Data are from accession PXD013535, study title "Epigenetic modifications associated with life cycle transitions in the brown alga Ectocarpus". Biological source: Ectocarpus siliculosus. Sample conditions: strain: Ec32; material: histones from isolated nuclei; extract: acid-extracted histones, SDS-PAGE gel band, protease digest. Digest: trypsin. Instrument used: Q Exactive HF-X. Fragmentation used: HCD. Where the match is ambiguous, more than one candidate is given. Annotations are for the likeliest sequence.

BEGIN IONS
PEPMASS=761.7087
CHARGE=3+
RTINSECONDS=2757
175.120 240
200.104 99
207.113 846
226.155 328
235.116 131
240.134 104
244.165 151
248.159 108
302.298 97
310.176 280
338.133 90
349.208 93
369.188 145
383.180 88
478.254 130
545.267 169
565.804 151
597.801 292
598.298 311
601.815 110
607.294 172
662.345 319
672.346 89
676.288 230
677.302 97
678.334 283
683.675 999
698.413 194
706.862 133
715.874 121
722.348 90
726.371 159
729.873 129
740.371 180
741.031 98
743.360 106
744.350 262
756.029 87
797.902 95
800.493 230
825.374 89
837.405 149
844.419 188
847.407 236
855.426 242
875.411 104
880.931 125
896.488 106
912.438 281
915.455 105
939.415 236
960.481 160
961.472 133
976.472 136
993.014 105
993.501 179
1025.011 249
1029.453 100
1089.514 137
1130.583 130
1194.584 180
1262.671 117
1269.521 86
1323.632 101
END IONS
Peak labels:
310.176 y2 +YK
847.407 y7
1194.584 y10 +PHL
597.801 y10²⁺
726.371 y12²⁺ +KE
912.438 y16²⁺
976.472 y17²⁺ +K
1025.011 y18²⁺ +P
683.675 y18³⁺
960.481 b9
1089.514 b10 +E
545.267 b10²⁺
1323.632 b12 +PH
896.488 y8-CH4SO
565.804 y10-CH4SO²⁺
993.014 y18-CH4SO²⁺
207.113 a2
740.371 p-CH4SO³⁺
756.029 p-NH3³⁺
598.298 y10²⁺ isotope
Rank 1: SFPKDDAAKEPHLTAFM(+15.99)AYK (probable)
Molecular formula: C104H155N25O31S
Monoisotopic mass: 2282.1042 Da
Residues whose order the peaks leave open: S1-F2, D5-A8, P11-H12, T14-A18, Y19-K20